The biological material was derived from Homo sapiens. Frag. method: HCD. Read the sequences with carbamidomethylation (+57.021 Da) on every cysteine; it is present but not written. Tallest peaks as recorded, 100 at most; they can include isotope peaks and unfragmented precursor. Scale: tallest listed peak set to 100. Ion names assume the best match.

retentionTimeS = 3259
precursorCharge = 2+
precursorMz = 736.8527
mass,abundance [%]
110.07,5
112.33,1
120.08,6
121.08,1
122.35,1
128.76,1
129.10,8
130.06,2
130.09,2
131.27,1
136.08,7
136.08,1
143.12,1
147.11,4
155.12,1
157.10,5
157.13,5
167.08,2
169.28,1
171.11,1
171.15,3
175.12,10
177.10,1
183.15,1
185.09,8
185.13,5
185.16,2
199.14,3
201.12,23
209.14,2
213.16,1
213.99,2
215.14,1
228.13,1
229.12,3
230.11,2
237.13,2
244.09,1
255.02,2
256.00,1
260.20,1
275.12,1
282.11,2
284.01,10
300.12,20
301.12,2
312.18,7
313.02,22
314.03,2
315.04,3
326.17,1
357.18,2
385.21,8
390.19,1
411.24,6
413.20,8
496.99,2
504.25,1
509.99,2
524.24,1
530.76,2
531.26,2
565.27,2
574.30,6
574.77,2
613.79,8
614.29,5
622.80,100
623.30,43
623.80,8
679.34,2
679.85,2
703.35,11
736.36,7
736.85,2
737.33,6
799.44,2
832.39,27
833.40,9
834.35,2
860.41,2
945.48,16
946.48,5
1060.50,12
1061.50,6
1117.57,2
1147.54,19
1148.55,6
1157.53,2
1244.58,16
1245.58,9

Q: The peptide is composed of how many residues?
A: The peptide is 12 residues long.

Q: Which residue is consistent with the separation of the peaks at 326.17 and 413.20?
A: Measured gap 87.03 versus residue mass 87.03: a match to serine (S).

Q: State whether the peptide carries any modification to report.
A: Modifications to report: none.

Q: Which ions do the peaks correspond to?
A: 175.12 [y1 +R] | 312.18 [y2 +H] | 411.24 [y3 +V] | 574.30 [y4 +Y] | 703.35 [y5 +E] | 832.39 [y6 +E] | 945.48 [y7 +I] | 1060.50 [y8 +D] | 530.76 [y8 2+] | 1147.54 [y9 +S] | 1244.58 [y10 +P] | 622.80 [y10 2+] | 679.34 [y11 2+ +L] | 229.12 [b2 +DL] | 326.17 [b3 +P] | 413.20 [b4 +S] | 565.27 [y9-H2O 2+] | 613.79 [y10-H2O 2+] | 201.12 [a2] | 385.21 [a4] | 157.10 [int(PS-CO)] | 167.08 [int(PS-H2O)] | 185.09 [int(PS)] | 209.14 [int(VH-CO)] | 237.13 [int(VH)] | 282.11 [int(PSD-H2O)] | 300.12 [int(PSD)] | 110.07 [imm H] | 136.08 [imm Y] | 301.12 [int(PSD) isotope] | 531.26 [y8 2+ isotope] | 614.29 [y10-H2O 2+ isotope] | 623.30 [y10 2+ isotope] | 623.80 [y10 2+ 2nd isotope] | 679.85 [y11 2+ isotope] | 833.40 [y6 isotope] | 946.48 [y7 isotope] | 1061.50 [y8 isotope] | 1148.55 [y9 isotope] | 1245.58 [y10 isotope]

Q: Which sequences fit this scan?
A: DLPSDIEEYVHR
Confidence: 0.99

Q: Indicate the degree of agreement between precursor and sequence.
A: The calculated m/z is 736.8544, so the error is -2.4 ppm.

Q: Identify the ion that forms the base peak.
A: The peak at m/z 622.80 is y10 2+: the last 10 residues (PSDIEEYVHR), charge 2+.